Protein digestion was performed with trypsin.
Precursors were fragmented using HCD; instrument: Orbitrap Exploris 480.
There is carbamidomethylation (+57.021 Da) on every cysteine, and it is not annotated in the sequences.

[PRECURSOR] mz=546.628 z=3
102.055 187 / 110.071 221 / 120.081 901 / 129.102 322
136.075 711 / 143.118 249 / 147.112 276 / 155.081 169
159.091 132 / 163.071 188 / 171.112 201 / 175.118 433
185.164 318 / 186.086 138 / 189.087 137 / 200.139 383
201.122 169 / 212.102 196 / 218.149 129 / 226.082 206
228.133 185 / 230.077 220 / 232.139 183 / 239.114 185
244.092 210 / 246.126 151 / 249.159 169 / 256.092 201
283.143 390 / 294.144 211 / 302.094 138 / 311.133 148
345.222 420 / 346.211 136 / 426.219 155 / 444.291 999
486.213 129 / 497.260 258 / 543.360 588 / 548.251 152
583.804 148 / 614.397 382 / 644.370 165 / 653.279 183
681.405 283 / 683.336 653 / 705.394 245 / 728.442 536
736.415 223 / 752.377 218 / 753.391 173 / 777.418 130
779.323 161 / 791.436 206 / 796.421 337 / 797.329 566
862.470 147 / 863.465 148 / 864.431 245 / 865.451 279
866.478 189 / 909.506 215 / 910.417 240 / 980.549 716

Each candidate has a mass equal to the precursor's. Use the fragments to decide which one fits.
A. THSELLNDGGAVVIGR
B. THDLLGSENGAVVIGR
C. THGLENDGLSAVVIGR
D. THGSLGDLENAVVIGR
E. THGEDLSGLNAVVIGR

E, peptide THGEDLSGLNAVVIGR. For the b and y ions, the match counts are 10 for A, 8 for B, 8 for C, 10 for D and 12 for E.

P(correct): 0.99
Explained peaks: 175.12 y1, 232.14 y2, 345.22 y3, 444.29 y4, 543.36 y5, 614.40 y6, 728.44 y7, 239.11 b2, 653.28 b6, 797.33 b8, 910.42 b9, 548.25 b11^2, 779.32 b8-H2O, 102.06 immonium E, 110.07 immonium H
Likely co-fragmented peptide: ENIDGEALIWAHNR (3+, m/z 546.60): 244.09 b2, 426.22 y3, 683.34 y5, 796.42 y6, 909.51 y7